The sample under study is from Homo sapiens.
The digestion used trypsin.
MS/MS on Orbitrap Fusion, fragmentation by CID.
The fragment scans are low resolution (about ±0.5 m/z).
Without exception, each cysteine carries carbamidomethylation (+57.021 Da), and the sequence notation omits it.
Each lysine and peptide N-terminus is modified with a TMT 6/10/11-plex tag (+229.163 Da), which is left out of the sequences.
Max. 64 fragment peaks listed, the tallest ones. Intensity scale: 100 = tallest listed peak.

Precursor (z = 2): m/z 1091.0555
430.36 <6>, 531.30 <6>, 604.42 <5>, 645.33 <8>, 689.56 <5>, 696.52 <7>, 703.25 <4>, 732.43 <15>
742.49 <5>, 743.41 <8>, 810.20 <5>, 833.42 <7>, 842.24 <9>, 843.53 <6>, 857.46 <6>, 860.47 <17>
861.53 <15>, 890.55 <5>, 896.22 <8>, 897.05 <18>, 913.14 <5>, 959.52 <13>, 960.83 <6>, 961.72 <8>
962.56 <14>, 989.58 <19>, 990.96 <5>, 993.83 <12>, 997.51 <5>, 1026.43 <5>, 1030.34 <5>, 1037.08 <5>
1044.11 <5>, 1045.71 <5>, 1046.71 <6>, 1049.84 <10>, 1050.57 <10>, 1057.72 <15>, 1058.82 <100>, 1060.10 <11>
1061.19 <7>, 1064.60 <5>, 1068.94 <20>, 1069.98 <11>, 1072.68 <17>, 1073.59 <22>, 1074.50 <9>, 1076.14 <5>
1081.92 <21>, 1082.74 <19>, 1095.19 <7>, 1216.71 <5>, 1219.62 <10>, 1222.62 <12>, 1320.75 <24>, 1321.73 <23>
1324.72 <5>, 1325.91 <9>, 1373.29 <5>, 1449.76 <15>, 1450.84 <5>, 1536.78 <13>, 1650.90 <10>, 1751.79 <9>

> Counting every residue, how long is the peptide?
A total of 17 residues.

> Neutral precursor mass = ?
Neutral mass: 2180.096 Da; formula: (m/z − 1.00728) × 2.

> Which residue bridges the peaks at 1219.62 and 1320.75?
The peaks are 101.13 apart, matching threonine (T) with residue mass 101.05.

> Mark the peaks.
604.42 y5 | 860.47 y7 | 959.52 y8 | 1219.62 y10 | 1320.75 y11 | 1536.78 y13 | 1650.90 y14 | 1751.79 y15 | 430.36 b2 | 531.30 b3 | 645.33 b4 | 861.53 b6 | 962.56 b7 | 1222.62 b9 | 1321.73 b10 | 1072.68 y9-H2O | 833.42 a6 | 732.43 y6 or b5 | 1073.59 b8-H2O or y9-NH3 | 1449.76 y12 or b11 | 1081.92 precursor-H2O^2

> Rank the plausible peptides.
- SLTNSETEMVQQTQSLR, probability 99%

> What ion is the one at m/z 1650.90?
The ion at m/z 1650.90 is y14, corresponding to the last 14 residues (NSETEMVQQTQSLR), charge 1+.

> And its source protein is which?
Tripartite motif-containing protein 5 (TRIM5, Q9C035), residues 213 to 229.

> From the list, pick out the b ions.
b2, b3, b4, b6, b7, b9 and b10.

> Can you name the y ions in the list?
y5, y7, y8, y10, y11, y13, y14 and y15.